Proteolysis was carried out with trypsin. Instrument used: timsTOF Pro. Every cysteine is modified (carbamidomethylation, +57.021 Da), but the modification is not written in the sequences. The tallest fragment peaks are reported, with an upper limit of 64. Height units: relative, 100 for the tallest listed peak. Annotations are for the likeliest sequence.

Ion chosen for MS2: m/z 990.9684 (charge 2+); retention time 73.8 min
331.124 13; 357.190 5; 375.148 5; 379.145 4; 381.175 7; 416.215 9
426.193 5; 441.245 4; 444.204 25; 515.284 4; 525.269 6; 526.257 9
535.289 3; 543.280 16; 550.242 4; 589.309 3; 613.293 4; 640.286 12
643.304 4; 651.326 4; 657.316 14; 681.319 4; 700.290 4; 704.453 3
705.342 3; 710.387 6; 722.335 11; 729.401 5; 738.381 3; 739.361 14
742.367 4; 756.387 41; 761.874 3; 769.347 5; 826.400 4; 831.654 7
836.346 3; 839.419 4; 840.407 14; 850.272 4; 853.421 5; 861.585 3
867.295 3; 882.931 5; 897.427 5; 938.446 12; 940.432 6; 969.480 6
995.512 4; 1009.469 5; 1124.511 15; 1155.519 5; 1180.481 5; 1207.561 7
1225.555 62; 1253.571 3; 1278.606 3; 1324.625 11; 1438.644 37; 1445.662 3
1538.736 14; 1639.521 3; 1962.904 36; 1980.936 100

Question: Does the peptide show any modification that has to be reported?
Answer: Nope.

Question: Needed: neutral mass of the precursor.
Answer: With 1.00728 as the proton mass, (m/z − 1.00728) × 2 = 1979.922 Da.

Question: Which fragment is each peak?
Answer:
- y5, 589.309
- y8, 938.446
- y9, 1009.469
- y10, 1124.511
- y11, 1225.555
- y11++, 613.293
- y12, 1324.625
- y13, 1438.644
- y16++, 882.931
- b3, 331.124
- b4, 444.204
- b5, 543.280
- b6, 657.316
- b7, 756.387
- y11-H2O, 1207.561
- b4-H2O, 426.193
- b5-H2O, 525.269
- b5-NH3, 526.257
- b6-NH3, 640.286
- b7-H2O, 738.381
- b7-NH3, 739.361
- b8-H2O, 839.419
- b8-NH3, 840.407
- a4, 416.215
- a5, 515.284
- precursor, 1980.936
- int. TDAS, 375.148
- int. NIVN, 441.245

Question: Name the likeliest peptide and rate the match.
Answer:
1. SENIVNVTDASFDDDVLK, 0.99

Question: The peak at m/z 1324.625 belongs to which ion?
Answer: The ion y12 accounts for m/z 1324.625: the last 12 residues (VTDASFDDDVLK), charge 1+.

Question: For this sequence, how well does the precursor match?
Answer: The m/z calculates to 990.9735, so the error is -5.1 ppm.

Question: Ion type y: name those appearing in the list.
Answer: y5, y8, y9, y10, y11, y12, y13 and y16.

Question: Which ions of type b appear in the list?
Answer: b3, b4, b5, b6 and b7.